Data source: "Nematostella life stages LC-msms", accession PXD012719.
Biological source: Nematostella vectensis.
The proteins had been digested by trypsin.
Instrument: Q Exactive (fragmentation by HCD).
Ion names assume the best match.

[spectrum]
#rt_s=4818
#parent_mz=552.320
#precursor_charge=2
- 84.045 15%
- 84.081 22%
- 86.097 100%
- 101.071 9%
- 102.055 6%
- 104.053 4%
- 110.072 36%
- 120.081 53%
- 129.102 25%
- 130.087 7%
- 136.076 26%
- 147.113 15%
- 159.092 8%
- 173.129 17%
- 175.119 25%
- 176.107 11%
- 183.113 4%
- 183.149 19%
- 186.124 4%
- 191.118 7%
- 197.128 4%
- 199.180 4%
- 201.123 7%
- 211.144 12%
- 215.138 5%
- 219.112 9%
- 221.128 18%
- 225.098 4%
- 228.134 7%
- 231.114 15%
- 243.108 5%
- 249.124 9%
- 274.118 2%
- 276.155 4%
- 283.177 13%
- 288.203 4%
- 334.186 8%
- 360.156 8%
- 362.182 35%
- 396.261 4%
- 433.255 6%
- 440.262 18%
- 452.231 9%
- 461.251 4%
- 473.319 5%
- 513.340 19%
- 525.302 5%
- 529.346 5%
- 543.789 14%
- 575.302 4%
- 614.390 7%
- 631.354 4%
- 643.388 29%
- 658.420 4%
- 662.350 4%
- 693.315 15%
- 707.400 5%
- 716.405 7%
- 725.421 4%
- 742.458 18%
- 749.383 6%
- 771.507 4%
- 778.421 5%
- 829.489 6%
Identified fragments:
y1 +R	175.119
y2 +I	288.203
y4 +QL	529.346
y5 +N	643.388
y6 +V	742.458
y7²⁺ +H	440.262
b3 +[Gln->pyro-Glu]-QLH	362.182
b4 +V	461.251
a1	84.045
a2	197.128
a3	334.186
a4	433.255
imm L/I	86.097
imm Q	101.071
imm H	110.072
Possible identities:
- [Gln->pyro-Glu]-QLHVNQLIR	0.99
Mods: cyclisation to pyroglutamate on the N-terminus | Calculated mass: 1102.6247 Da | Matched intensity: 39% | Protein match: DNA replication licensing factor MCM2 (NEMVEDRAFT_v1g191344, A7SMI2) | Taxon: Nematostella vectensis